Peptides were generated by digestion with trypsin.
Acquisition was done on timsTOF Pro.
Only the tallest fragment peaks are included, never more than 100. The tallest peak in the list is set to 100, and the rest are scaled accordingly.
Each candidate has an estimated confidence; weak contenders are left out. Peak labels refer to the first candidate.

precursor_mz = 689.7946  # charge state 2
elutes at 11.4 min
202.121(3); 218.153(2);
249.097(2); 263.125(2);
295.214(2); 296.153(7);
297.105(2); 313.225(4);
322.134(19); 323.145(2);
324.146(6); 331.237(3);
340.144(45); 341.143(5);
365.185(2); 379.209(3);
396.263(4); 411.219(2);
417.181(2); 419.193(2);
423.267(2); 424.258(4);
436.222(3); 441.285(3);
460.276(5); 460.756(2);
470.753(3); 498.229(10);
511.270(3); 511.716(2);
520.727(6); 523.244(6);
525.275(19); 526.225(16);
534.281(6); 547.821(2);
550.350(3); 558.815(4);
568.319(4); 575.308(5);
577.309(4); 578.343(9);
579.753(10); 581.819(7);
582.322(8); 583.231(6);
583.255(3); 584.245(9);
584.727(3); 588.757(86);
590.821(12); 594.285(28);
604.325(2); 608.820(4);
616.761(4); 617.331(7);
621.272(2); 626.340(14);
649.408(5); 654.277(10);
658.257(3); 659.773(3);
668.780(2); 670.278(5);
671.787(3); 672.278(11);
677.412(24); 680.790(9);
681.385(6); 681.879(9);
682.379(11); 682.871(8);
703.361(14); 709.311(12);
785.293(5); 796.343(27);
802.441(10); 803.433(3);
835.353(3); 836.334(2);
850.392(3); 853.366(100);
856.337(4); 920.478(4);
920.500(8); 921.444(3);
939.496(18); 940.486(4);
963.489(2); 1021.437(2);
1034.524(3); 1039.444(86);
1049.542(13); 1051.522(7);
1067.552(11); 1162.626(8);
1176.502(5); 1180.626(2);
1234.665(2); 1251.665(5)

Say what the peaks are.
y5 (523.244), y6 +A (594.285), y7 +D (709.311), y8 +S (796.343), y9 +G (853.366), y10 +W (1039.444), y11 +H (1176.502), y11²⁺ (588.757), y12²⁺ +M (654.277), b3 +AMH (340.144), b4 +W (526.225), b6 +GS (670.278), b8 +DA (856.337), y4-NH3 (419.193), y9-H2O (835.353), y9-NH3 (836.334), y10-H2O (1021.437), y10-NH3²⁺ (511.716), y11-H2O²⁺ (579.753), b3-H2O (322.134), a4 (498.229), p-H2O²⁺ (680.790), int(HW-CO) (296.153), int(HW) (324.146)

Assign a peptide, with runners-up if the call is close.
AMHWGSDASSSSR
Confidence: very strong, 99%